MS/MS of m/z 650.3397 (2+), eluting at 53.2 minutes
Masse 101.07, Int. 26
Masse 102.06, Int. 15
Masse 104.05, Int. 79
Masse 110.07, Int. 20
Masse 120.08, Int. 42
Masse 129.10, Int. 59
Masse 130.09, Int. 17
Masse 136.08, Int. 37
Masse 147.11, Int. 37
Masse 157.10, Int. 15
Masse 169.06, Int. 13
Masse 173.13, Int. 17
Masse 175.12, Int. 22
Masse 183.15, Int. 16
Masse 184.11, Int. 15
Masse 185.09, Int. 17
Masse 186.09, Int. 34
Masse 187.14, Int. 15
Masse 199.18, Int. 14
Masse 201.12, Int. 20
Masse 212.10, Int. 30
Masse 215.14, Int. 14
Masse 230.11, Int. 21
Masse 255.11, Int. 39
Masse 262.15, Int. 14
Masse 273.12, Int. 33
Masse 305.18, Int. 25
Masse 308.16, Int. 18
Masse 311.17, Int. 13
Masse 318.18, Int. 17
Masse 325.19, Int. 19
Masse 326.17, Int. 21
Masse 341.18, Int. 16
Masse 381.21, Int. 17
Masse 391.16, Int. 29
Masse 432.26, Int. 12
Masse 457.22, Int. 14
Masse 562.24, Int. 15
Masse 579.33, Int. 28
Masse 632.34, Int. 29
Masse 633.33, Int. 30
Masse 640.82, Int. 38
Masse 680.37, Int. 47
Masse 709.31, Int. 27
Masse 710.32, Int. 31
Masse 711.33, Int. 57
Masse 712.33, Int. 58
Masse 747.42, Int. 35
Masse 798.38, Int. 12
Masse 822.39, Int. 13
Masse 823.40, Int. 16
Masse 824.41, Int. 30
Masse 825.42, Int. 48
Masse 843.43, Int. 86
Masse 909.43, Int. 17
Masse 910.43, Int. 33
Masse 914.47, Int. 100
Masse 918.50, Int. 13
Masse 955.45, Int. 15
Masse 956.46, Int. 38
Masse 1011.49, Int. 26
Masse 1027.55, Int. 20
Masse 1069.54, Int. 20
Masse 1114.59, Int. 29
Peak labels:
- 914.47: y8
- 843.43: y7
- 825.42: y7-H2O
- 680.37: y6
- 120.08: immonium F
- 255.11: b3-H2O
- 136.08: immonium Y
- 186.09: b2
- 273.12: b3
- 1114.59: y10
- 579.33: y5
- 175.12: y1
- 1027.55: y9
- 262.15: y2
- 169.06: b2-NH3
- 432.26: y4
Candidate sequences:
  ANSLAYTFGISR	99%
Mods: none | Calculated monoisotopic mass: 1298.6619 Da | Intensity explained: 34% | Bond coverage: 9 of 11 | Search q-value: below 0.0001 | Residues whose order the peaks leave open: A1-N2, G9-I10
Looks chimeric with: VGMTSIFDENGK [z=2] - y1 147.11, b2 157.10, y3 318.18, y6 709.31, y7 822.39, y8 909.43

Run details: The sample comes from Maribacter sp. MAR_2009_72. Experimental condition: strain: MAR_2009_72 (DSM 29384); material: cells; medium: HaHa_100V with 0.3 g/L casamino acids; treatment: galactose; dose: 2 g/L; time: harvest at OD600 0.25. The protein sample was treated with trypsin for digestion. Acquisition details: instrument Q Exactive HF, fragmentation HCD.